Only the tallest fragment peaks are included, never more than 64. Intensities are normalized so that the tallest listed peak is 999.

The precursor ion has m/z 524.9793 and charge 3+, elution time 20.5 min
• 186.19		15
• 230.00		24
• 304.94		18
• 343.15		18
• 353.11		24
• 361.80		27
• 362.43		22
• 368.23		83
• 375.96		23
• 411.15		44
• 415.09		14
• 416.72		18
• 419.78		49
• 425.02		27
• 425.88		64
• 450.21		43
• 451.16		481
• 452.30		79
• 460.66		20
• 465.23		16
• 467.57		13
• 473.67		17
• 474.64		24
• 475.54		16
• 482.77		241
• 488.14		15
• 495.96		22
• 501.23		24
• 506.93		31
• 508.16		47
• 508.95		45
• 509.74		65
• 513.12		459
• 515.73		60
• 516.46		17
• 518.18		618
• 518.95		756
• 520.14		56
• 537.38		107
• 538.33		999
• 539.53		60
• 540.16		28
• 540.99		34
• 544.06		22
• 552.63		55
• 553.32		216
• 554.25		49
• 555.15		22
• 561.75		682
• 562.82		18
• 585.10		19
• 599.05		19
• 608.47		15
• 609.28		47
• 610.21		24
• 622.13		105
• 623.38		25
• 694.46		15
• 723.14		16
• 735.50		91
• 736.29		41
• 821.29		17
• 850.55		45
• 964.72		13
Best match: (itraq8)-GLFIDNASK(itraq8), 99%
Calculated mass: 1571.9133 Da; Mass error: +1.8 ppm; Explained intensity: 56%; Backbone bonds with an ion: 6 of 8; Termini: one end was not made by the enzyme; Residues whose order the peaks leave open: G1-F3
Labelled peaks: y2 538.33 | b8++ 561.75 | b7++ 518.18 | y1 451.16 | b6++ 482.77 | b3 622.13 | b4 735.50 | b4++ 368.23 | y1 M+1 452.30 | b5++ 425.88 | y5++ 419.78 | y3 609.28 | b5 850.55 | y3 M+1 610.21

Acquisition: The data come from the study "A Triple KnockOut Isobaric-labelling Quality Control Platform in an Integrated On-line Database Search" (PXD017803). This one is from Saccharomyces cerevisiae. The enzyme used for digestion was trypsin. Fragmentation = CID. The fragment scans are low resolution (about ±0.5 m/z).